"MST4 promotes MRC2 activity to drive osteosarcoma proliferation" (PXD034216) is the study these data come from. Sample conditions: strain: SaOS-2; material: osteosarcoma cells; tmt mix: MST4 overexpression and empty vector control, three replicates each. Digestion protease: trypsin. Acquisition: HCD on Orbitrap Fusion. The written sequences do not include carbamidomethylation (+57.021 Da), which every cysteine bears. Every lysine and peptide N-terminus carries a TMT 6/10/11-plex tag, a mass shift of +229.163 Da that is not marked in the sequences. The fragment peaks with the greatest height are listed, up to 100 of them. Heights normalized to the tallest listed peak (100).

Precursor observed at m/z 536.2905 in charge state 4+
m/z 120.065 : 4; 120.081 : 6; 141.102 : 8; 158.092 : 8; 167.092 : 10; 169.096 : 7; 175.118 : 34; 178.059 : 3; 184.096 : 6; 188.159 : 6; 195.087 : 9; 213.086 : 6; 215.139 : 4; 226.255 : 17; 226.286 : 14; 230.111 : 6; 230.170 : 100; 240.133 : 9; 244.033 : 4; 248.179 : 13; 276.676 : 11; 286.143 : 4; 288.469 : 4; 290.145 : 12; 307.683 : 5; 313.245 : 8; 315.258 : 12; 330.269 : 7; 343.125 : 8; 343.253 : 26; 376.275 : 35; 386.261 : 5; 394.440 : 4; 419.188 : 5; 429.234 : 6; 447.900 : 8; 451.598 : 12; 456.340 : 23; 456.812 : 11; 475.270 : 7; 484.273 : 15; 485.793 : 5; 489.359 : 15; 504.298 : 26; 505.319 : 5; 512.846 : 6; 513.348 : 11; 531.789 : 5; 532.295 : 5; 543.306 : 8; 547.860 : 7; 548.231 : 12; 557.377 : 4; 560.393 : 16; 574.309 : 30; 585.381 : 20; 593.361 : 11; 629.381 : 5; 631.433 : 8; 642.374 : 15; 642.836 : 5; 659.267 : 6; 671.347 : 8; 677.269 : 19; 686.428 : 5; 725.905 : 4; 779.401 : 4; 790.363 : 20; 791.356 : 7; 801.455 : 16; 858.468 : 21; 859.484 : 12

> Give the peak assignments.
y1-NH3 at 158.09 | y1 at 175.12 | tag ion at 230.17 | y2 at 290.15 | a1 at 315.26 | b1 at 343.25 | y3 at 419.19 | y9³⁺ at 447.90 | b8³⁺ at 451.60 | b2 at 456.34 | prec-H2O⁴⁺ at 531.79 | y4 at 548.23 | a3 at 557.38 | y7²⁺ at 574.31 | b3 at 585.38 | y8²⁺ at 642.84 | y5-H2O at 659.27 | y9²⁺ at 671.35 | y5 at 677.27 | b4 at 686.43 | y11²⁺ at 779.40 | y6 at 790.36 | b5 at 801.46 | b6 at 858.47

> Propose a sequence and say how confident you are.
IIETN[Deamidated]GHKIEEEDR
Posterior probability: 0.98

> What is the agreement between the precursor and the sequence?
Error -1.9 ppm vs. calculated m/z 536.2915.

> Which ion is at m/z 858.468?
At m/z 858.468: b6, corresponding to the first 6 residues (IIETNG), charge 1+.

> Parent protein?
Serine/threonine-protein phosphatase 2A regulatory subunit B'' subunit alpha (PPP2R3A, Q06190), residues 575 to 588.